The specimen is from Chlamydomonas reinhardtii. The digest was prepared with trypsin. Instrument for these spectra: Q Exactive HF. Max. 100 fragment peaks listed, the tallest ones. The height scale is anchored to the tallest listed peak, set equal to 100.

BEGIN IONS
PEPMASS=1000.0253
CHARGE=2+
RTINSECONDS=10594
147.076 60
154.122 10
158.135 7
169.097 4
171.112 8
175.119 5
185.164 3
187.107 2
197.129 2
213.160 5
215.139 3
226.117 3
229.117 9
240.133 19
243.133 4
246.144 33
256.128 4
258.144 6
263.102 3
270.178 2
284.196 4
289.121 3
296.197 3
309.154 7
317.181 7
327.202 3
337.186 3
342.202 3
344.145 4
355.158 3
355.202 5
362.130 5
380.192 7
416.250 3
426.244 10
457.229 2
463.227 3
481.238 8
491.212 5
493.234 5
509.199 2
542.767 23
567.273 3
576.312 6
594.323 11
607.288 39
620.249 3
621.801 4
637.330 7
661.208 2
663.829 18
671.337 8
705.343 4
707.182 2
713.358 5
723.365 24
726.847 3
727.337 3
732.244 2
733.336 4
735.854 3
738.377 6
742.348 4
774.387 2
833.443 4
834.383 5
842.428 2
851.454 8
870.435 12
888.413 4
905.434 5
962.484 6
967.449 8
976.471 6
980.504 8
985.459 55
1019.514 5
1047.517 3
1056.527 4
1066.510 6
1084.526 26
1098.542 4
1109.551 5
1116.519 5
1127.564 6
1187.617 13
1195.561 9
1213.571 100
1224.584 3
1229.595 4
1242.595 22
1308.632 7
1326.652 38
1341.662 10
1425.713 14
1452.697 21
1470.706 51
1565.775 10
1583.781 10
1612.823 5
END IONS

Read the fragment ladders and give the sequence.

In neutral form, the 2+ precursor at m/z 1000.0253 has a mass of 1998.036 Da.

y series, read from the C-terminus, starting from water plus a proton (19.018):
y1 147.076: +128.058 = Q
y2 246.144: +99.068 = V
y3 317.181: +71.037 = A
y4 416.250: +99.069 = V
Final y -> MH+: 1582.79 = residues not identified by this step

The b series goes from the N-terminus, and its starting value is a proton (1.007):
b ion 258.144: +257.137 = maybe E + K, or R + T; order not shown
b ion 637.330: +379.186 = residues not identified by this step
b ion 738.377: +101.047 = T
b ion 851.454: +113.077 = L/I
b ion 980.504: +129.050 = E
b ion 1127.564: +147.060 = F
b ion 1242.595: +115.031 = D
b ion 1341.662: +99.067 = V
b ion 1470.706: +129.044 = E
b ion 1583.781: +113.075 = L/I

The steps fix <gap 257.137><gap 379.186>TLEFDVELVAVQ, where a mass stands for residues that they leave open. Mass does not tell L from I, so L stands for either.

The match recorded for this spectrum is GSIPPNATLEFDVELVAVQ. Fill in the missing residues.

GSI weighs 257.138, for the gap of 257.137.
PPNA weighs 379.186, for the gap of 379.186.
Whole peptide: calculated 1998.031 Da, measured 1998.036.

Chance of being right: 99%
Ion assignments: 147.076 y1, 246.144 y2, 317.181 y3, 416.250 y4, 258.144 b3, 637.330 b7, 738.377 b8, 851.454 b9, 980.504 b10, 1127.564 b11, 1242.595 b12, 1341.662 b13, 1470.706 b14, 1583.781 b15, 229.117 y2-17, 240.133 b3-18, 337.186 b4-18, 833.443 b9-18, 962.484 b10-18, 1109.551 b11-18, 1224.584 b12-18, 1452.697 b14-18, 1565.775 b15-18, 270.178 internal VAV, 284.196 internal LVA, 309.154 internal PPN, 342.202 internal VEL, 344.145 internal DVE, 380.192 internal PPNA, 457.229 internal DVEL, 481.238 internal PPNAT, 491.212 internal EFDV, 594.323 internal PPNATL